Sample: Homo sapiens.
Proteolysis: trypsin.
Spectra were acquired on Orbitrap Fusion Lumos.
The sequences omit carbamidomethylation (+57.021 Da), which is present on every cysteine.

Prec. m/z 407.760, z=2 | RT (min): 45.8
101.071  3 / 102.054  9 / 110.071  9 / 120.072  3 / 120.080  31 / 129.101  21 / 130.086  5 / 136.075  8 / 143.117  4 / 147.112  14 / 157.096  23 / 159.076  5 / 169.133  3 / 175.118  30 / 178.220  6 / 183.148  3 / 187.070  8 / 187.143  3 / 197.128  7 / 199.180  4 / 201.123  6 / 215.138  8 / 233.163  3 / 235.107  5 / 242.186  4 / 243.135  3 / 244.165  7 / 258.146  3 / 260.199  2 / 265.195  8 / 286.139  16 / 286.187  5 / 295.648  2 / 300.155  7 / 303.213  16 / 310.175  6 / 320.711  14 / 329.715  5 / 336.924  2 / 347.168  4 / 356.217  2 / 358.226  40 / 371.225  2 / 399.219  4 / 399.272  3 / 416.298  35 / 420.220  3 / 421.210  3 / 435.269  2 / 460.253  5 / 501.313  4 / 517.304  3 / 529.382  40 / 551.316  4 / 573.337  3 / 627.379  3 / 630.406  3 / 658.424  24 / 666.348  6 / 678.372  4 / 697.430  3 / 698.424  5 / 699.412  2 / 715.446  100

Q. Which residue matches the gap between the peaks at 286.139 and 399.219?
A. Subtraction gives 113.080, which matches the residue mass of leucine or isoleucine (L/I) (113.084).

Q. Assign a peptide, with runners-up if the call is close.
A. VADLRLK
Estimated probability: 98%

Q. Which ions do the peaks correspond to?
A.
129.101  y1-H2O
130.086  y1-NH3
143.117  a2
147.112  y1
159.076  internal AD-CO
187.070  internal AD
242.186  y2-H2O
258.146  a3
260.199  y2
265.195  y4++
286.139  b3
300.155  internal ADL
358.226  y6++
399.219  b4
399.272  y3-NH3
416.298  y3
529.382  y4
627.379  y5-NH3
697.430  y6-H2O
698.424  y6-NH3
715.446  y6

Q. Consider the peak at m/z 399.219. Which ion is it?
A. Peak at m/z 399.219, assigned b4: the first 4 residues (VADL), charge 1+.